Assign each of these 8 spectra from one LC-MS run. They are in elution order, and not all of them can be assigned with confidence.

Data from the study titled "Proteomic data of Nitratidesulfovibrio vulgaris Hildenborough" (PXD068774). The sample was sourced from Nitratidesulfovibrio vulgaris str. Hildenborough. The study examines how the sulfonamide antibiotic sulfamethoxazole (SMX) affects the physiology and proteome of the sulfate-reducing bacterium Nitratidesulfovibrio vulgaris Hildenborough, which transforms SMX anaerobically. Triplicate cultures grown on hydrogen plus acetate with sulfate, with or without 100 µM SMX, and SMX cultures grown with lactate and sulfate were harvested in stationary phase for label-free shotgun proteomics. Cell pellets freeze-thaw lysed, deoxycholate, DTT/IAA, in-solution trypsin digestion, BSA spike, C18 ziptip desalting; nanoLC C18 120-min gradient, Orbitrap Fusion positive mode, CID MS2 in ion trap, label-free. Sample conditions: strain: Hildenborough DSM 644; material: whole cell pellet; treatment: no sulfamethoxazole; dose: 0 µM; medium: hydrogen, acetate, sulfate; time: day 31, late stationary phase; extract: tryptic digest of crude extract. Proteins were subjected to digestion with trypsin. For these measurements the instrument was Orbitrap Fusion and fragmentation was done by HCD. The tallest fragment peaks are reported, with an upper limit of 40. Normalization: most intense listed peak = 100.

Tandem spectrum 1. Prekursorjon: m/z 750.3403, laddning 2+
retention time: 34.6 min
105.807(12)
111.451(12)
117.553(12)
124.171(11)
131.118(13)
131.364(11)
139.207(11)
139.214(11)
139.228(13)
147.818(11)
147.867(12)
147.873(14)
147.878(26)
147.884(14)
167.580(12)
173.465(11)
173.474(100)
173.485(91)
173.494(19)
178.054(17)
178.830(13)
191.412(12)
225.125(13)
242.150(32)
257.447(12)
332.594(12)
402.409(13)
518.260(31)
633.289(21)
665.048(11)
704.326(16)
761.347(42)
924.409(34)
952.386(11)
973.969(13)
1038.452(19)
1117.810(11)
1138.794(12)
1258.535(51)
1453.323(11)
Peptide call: IQGYNYGAN(+0.98)GGDAAK
Match probability: 0.99
Peaks accounted for:
225.13	b2-NH3
242.15	b2
518.26	y6
633.29	y7
704.33	y8
761.35	y9
924.41	y10
1038.45	y11
1258.54	y13

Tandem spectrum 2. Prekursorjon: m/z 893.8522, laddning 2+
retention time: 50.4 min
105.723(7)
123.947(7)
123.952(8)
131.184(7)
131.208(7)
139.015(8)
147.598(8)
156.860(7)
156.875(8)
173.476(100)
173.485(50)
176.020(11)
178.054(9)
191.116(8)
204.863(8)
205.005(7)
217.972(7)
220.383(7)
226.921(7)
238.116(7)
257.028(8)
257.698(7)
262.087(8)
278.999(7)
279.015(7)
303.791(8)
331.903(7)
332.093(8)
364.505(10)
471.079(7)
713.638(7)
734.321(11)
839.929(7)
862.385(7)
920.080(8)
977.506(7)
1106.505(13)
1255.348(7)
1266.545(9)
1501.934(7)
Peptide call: C(+57.02)TEEC(+57.02)PFGALDDDEK as its M+1 isotope
Match probability: 0.85
Peaks accounted for:
262.09	b2
734.32	y6
862.39	y8
1106.51	y10
1266.55	y11

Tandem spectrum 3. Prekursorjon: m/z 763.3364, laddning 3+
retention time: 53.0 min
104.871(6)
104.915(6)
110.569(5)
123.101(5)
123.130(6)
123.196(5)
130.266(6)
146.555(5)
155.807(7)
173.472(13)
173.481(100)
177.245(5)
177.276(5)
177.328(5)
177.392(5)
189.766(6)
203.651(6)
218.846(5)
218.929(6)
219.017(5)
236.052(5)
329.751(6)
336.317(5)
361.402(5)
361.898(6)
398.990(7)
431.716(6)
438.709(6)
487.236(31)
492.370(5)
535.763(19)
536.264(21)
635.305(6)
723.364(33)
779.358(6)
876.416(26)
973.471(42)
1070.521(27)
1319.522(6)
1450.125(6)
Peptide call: QTGGWGGGDQGDTPPPSGPDFEK as its M+1 isotope
Match probability: 0.60
Peaks accounted for:
438.71	y8^2+
487.24	y9^2+
535.76	y10^2+
536.26	y10^2+ iso1
635.31	y5
779.36	y7
876.42	y8
973.47	y9
1070.52	y10

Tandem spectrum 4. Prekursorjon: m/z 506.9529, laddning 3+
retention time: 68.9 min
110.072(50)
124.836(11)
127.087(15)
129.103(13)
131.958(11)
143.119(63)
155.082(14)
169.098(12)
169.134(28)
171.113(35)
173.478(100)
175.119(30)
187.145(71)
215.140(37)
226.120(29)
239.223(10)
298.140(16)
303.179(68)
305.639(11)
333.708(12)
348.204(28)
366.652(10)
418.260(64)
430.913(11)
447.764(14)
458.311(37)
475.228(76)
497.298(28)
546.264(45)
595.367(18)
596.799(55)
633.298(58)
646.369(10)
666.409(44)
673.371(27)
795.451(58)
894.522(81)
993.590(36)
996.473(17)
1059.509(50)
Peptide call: VAGPAEVVEAHALVR as its M+1 isotope
Match probability: 0.99
Peaks accounted for:
110.07	imm(H)
143.12	a2
171.11	b2
175.12	y1
226.12	internal-AGP
298.14	internal-PAE
333.71	y6^2+
430.91	y12^3+
447.76	y8^2+
458.31	y4
497.30	y9^2+
595.37	y5
666.41	y6
795.45	y7
894.52	y8
993.59	y9

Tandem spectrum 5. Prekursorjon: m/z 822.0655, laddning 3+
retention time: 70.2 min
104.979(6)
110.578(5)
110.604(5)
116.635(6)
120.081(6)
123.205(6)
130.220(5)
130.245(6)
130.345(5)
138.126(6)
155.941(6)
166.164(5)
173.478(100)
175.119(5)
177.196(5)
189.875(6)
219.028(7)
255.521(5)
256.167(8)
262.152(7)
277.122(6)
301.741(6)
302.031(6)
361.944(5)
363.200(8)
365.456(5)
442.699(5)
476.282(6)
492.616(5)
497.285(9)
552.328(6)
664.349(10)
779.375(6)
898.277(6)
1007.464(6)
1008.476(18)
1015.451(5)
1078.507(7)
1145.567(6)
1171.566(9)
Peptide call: VVDKGPNGTFELEANNN(+0.98)GMITSR
Match probability: 0.90
Peaks accounted for:
120.08	imm(F)
175.12	y1
262.15	y2
363.20	y3
476.28	y4
664.35	y6
779.38	y7
1007.46	y9
1078.51	y10

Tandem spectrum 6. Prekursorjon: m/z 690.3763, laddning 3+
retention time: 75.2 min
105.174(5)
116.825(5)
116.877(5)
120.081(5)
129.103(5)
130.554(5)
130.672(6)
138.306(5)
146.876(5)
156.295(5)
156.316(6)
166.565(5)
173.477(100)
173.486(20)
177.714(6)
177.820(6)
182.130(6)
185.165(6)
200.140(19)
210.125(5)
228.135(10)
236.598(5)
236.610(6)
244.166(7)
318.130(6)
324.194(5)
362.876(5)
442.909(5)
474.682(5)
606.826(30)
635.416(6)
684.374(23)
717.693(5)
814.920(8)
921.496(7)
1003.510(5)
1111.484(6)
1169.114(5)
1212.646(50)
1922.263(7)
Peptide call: QVIVTDTVPLGDKLNAC(+57.02)PK as its M+1 isotope
Match probability: 0.60
Peaks accounted for:
129.10	y1-H2O
200.14	a2
210.13	b2-H2O
228.14	b2
244.17	y2
318.13	internal-TDT
324.19	b3-NH3
606.83	y11^2+
684.37	precursor-NH3^3+
814.92	y15^2+
1212.65	y11

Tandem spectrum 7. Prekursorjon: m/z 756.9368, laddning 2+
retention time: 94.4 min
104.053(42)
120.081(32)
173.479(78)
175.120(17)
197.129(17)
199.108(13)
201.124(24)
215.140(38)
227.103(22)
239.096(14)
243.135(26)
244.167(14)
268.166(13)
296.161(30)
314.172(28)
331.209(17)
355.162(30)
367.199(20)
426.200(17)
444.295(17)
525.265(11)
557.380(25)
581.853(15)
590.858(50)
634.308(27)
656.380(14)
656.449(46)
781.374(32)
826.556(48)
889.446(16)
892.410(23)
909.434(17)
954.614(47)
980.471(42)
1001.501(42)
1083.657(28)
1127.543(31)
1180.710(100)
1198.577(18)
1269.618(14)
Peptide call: ISMPEQAVVLLGVR as its M+1 isotope
Match probability: 0.99
Peaks accounted for:
104.05	imm(M)
175.12	y1
199.11	internal-PE-CO
201.12	b2
227.10	internal-PE
331.21	y3
355.16	internal-PEQ
426.20	internal-PEQA
444.30	y4
525.27	internal-PEQAV
557.38	y5
581.85	y11-H2O^2+
590.86	y11^2+
656.38	y12^2+
656.45	y6
826.56	y8
954.61	y9
1083.66	y10
1180.71	y11

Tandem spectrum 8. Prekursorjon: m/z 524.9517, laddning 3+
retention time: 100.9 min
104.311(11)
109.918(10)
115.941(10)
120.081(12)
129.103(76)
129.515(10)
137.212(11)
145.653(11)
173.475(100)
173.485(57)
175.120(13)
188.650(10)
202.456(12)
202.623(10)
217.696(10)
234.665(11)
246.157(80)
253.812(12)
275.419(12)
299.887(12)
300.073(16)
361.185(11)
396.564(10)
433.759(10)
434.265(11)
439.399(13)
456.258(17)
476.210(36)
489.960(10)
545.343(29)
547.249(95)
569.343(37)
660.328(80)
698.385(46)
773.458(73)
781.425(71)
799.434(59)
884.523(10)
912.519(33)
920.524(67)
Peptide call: RVEALETLLADDAR as its M+1 isotope
Match probability: 0.99
Peaks accounted for:
120.08	b2-NH3^2+
175.12	y1
246.16	y2
361.19	y3
456.26	b4
476.21	y4
547.25	y5
569.34	b5
660.33	y6
698.39	b6
781.43	b7-H2O
799.43	b7
884.52	a8
912.52	b8